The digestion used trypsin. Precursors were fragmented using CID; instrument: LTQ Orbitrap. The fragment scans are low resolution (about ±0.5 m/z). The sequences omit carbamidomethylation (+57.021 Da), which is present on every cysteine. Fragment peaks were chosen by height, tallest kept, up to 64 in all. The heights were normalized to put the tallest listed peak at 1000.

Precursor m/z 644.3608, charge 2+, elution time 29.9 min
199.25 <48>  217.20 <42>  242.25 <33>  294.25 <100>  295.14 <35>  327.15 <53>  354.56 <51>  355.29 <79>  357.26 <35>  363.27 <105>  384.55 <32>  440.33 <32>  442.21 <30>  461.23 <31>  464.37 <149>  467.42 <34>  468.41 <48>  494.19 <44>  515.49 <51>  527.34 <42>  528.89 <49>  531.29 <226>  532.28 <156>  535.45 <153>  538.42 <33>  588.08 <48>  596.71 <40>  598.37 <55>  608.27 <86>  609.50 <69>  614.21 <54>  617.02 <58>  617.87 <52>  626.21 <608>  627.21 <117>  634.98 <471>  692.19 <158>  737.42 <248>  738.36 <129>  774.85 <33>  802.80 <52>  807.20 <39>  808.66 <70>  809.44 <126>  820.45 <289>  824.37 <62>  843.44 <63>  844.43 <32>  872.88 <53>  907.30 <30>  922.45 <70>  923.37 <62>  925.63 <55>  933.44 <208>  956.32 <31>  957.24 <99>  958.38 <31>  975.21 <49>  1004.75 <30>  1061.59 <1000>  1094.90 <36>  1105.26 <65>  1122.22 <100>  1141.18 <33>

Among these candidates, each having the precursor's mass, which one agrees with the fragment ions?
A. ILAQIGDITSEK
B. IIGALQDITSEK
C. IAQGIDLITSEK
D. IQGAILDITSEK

B, which is IIGALQDITSEK. b and y ions matched to peaks: 10 for A, 16 for B, 8 for C and 9 for D.

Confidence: secure, 99%
Annotation: 363.27 [y3], 464.37 [y4], 820.45 [y7], 933.44 [y8], 467.42 [y8++], 1061.59 [y10], 531.29 [y10++], 355.29 [b4], 468.41 [b5], 925.63 [b9], 199.25 [a2], 440.33 [a5], 634.98 [prec-H2O++]